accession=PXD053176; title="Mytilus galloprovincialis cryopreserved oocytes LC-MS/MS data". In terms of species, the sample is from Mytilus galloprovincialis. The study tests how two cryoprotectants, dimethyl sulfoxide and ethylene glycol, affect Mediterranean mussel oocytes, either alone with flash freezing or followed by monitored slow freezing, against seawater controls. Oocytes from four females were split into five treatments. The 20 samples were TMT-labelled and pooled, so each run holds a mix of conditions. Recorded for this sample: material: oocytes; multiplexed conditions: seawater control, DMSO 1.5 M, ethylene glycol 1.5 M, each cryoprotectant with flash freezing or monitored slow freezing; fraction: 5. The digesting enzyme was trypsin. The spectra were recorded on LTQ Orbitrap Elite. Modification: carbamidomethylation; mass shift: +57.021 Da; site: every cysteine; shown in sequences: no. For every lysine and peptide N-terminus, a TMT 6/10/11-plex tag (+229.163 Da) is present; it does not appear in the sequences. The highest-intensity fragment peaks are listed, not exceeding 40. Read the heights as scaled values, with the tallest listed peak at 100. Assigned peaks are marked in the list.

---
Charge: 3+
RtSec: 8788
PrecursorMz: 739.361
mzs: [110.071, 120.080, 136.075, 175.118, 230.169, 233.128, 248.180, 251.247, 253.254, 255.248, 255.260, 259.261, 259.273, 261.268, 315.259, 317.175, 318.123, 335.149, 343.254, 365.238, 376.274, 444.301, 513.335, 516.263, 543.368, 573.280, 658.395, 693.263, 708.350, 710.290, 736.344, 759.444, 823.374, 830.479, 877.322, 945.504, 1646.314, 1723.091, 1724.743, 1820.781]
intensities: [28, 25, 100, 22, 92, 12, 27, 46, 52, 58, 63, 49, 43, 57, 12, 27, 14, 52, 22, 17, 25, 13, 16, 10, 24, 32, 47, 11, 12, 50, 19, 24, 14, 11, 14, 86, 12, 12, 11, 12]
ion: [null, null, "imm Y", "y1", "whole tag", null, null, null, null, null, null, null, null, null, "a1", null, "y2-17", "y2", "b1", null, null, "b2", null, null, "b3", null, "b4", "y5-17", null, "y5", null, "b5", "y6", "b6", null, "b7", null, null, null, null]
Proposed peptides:
- LTVDTADYEGVIPYDCR [0.99]
Calculated mass: 2215.0670 Da
Share of listed intensity explained: 47%
From protein: ZP domain-containing protein (MGAL_10B092355B, A0A8B6GH00)
Protein's organism: Mytilus galloprovincialis
Observed mass: 2215.061 Da
Order not fixed by the main ion series: Y8-V11, P13-D15